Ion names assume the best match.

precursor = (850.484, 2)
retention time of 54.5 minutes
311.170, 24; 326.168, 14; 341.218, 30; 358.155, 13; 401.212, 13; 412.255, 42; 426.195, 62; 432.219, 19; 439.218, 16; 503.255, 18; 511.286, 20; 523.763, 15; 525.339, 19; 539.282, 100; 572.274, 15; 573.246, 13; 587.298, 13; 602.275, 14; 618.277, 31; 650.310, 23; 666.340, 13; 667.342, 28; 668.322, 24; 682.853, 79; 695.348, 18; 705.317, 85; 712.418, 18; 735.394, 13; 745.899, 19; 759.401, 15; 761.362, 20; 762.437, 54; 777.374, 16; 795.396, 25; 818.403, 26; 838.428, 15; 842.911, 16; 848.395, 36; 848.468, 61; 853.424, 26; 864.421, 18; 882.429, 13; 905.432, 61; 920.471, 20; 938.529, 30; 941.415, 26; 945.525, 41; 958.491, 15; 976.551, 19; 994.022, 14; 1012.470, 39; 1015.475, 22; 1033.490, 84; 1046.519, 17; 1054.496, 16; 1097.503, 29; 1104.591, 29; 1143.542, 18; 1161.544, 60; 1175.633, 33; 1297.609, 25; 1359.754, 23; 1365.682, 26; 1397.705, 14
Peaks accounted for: 439.218 (y3), 762.437 (y6), 1104.591 (y9), 1175.633 (y10), 1359.754 (y12), 341.218 (b3), 412.255 (b4), 525.339 (b5), 938.529 (b9)
Putative peptide: LVQALAENVPILYEK
Probability correct: 90%
Modifications: none
Calculated monoisotopic mass: 1698.9556 Da
Explained intensity: 15%
Cleavages seen: 6 of 14
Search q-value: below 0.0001
Observed mass: 1698.953 Da

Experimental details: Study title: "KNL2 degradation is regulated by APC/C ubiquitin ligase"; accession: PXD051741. The biological source of the sample is Arabidopsis thaliana. Sample conditions: extract: IgG bead affinity purification, in-gel tryptic digest. Proteins were subjected to digestion with trypsin. Instrument = maXis.